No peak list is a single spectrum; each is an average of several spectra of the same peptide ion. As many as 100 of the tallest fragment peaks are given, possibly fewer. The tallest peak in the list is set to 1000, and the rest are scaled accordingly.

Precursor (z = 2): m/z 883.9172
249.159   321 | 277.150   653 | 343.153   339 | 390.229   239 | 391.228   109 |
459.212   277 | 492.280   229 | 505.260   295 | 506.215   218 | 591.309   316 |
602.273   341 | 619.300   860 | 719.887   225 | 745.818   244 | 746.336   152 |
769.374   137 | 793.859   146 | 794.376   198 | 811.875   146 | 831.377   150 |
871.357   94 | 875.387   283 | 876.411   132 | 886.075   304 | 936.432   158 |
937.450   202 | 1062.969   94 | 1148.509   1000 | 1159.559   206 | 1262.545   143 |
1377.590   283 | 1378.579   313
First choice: YLIDNPDWEETFPK
Match probability: 99%
Modifications: none
Molecular formula: C83H115N17O26
Fragment assignments: 391.228 is y3, 492.280 is y4, 936.432 is y7, 1148.509 is y9, 1262.545 is y10, 1377.590 is y11, 745.818 is y12(2+), 277.150 is b2, 390.229 is b3, 505.260 is b4, 619.300 is b5, 831.377 is b7, 793.859 is y13-17(2+), 602.273 is b5-17, 249.159 is a2, 591.309 is a5, 875.387 is parent-17(2+), 343.153 is int(IDN), 1378.579 is y11 13C

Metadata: The sample under study is from Zea mays. Frag. method: CID.